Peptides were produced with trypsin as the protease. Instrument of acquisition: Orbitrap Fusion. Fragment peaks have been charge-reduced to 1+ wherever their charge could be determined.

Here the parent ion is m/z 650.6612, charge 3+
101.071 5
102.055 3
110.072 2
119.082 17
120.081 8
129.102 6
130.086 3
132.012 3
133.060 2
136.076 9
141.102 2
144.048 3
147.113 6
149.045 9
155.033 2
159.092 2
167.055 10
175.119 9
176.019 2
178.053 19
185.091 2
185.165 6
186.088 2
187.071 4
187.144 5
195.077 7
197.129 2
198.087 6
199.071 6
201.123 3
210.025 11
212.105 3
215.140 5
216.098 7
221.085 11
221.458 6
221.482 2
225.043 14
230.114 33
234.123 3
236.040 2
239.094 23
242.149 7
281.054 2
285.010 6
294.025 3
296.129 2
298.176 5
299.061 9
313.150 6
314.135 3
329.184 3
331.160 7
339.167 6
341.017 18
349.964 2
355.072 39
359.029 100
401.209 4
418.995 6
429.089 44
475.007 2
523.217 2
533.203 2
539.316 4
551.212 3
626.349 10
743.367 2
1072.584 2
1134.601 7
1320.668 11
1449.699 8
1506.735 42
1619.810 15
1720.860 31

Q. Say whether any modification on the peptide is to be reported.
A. No, none to report.

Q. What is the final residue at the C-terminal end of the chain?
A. Arginine, i.e. R.

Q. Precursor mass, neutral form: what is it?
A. Take the m/z, subtract 1.00728, multiply what remains by 3, and you get 1948.962 Da.

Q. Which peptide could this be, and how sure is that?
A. TQTLGEGEAPVFYRPER (confidence 99%)

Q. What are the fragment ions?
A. 101.071 is imm. Q | 102.055 is imm. E | 120.081 is imm. F | 136.076 is imm. Y | 175.119 is y1 | 212.105 is b2-H2O | 230.114 is b2 | 313.150 is b3-H2O | 314.135 is b3-NH3 | 331.160 is b3 | 401.209 is y3 | 1134.601 is y9 | 1320.668 is y11 | 1449.699 is y12 | 1506.735 is y13 | 1619.810 is y14 | 1720.860 is y15

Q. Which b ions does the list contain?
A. b2 and b3.